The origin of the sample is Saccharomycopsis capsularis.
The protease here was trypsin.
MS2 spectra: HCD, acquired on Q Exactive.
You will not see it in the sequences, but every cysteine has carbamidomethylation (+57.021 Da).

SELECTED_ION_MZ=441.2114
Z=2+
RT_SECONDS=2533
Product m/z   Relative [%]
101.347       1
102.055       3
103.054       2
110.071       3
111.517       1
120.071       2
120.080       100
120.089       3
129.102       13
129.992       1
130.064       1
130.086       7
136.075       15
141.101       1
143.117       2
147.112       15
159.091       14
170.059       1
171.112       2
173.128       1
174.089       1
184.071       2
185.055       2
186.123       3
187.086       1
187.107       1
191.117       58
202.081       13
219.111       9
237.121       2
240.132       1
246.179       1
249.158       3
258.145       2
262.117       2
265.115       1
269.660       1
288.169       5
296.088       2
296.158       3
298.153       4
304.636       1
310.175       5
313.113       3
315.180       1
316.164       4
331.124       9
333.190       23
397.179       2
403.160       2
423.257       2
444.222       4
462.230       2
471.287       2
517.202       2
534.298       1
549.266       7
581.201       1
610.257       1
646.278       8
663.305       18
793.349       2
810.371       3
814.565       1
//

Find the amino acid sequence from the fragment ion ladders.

Converting the precursor at m/z 441.2114 (2+) to neutral mass gives 880.408 Da.

The y series goes from the C-terminus, and its starting value is water plus a proton (19.018):
y1 147.112: +128.094 = K
y2 333.190: +186.078 = W
y3 462.230: +129.040 = E
y4 549.266: +87.036 = S
y5 663.305: +114.039 = N
y6 810.371: +147.066 = F
The whole peptide (MH+) lies 71.04 above the last y ion, matching A

Peptide matched to the spectrum: AFNSEWK, computed mass 880.408 Da.

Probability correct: 99%
Marked peaks:
102.055  E immonium
120.080  F immonium
129.102  y1-H2O
130.086  y1-NH3
147.112  y1
159.091  W immonium
184.071  internal NS-H2O
191.117  a2
202.081  internal NS
219.111  b2
262.117  internal FN
313.113  internal NSE-H2O
315.180  y2-H2O
316.164  y2-NH3
331.124  internal NSE
333.190  y2
397.179  y6-NH3²⁺
403.160  b4-NH3
444.222  y3-H2O
462.230  y3
517.202  internal NSEW
549.266  y4
646.278  y5-NH3
663.305  y5
793.349  y6-NH3
810.371  y6